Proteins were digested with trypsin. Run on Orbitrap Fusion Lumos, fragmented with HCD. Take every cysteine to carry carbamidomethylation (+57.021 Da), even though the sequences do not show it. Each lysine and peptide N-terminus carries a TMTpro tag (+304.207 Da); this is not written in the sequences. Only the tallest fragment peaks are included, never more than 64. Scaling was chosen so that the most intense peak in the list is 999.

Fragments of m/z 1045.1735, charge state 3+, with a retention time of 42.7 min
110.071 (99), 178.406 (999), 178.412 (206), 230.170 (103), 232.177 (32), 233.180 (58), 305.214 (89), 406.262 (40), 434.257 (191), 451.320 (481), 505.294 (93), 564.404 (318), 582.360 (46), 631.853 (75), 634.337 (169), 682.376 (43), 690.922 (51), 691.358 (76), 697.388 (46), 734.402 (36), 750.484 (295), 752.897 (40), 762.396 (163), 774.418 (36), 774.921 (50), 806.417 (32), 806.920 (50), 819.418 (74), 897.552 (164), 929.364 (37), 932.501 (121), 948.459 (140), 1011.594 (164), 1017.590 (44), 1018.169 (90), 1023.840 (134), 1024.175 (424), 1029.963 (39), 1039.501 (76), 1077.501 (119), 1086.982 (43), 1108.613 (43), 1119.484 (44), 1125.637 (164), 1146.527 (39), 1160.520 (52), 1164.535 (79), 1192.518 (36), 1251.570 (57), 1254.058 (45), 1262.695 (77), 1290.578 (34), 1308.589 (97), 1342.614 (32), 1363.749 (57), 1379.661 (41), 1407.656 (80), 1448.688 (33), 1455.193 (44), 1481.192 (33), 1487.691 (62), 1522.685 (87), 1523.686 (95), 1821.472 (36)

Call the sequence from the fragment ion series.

Precursor (3+) at m/z 1045.1735: neutral mass 3132.499 Da.

Reading from the C-terminal end, the y series starts at water plus a proton (19.018):
y1 451.320: +432.302 = K(+304.21)
y2 564.404: +113.084 = L/I
y3 750.484: +186.080 = W
y4 897.552: +147.068 = F
y5 1011.594: +114.042 = N
y6 1125.637: +114.043 = N
y7 1262.695: +137.058 = H
y8 1363.749: +101.054 = T
Step from the last y ion to MH+: 1769.76 = an unread stretch

b ions: N-terminus first, starting mass one proton (1.007):
b1 434.257: +433.250 = E with the terminal +304.21
b2 505.294: +71.037 = A
b3 634.337: +129.043 = E
b4 691.358: +57.021 = G
b5 762.396: +71.038 = A
b6 819.418: +57.022 = G
b7 948.459: +129.041 = E
b8 1077.501: +129.042 = E
b9 1164.535: +87.034 = S
b10 1251.570: +87.035 = S
b11 1308.589: +57.019 = G
b12 1407.656: +99.067 = V
b13 1522.685: +115.029 = D

Joining the ladders at b 1522.685 and y 1363.749: 248.08 = a gap (could be M(+15.99) + T, in either order)

Together the steps give EAEGAGEESSGVD{248.08}THNNFWLK, with each open stretch written as its mass. Any L could be I.

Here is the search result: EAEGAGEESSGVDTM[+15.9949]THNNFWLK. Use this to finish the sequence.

The gap of 248.08 is TM[+15.9949], calculated 248.083.
Its calculated mass is 3132.496 Da, and the precursor gives 3132.499.

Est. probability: 0.99
Peak identities:
mz,ion
110.07,immonium H
305.21,intact tag
406.26,a1
434.26,b1
451.32,y1
505.29,b2
564.40,y2
631.85,y7++
634.34,b3
682.38,y8++
691.36,b4
734.40,a5
750.48,y3
762.40,b5
774.42,y10-CH4SO++
774.92,y10-CH4SO++ isotope
806.42,y10++
806.92,y10++ isotope
819.42,b6
897.55,y4
948.46,b7
1011.59,y5
1023.84,prec-CH4SO+++
1024.18,prec-CH4SO+++ isotope
1039.50,prec-NH3+++
1077.50,b8
1108.61,y6-NH3
1125.64,y6
1146.53,b9-H2O
1164.54,b9
1192.52,b20++
1251.57,b10
1262.70,y7
1290.58,b11-H2O
1308.59,b11
1363.75,y8
1379.66,a12
1407.66,b12
1522.69,b13
1523.69,b13 isotope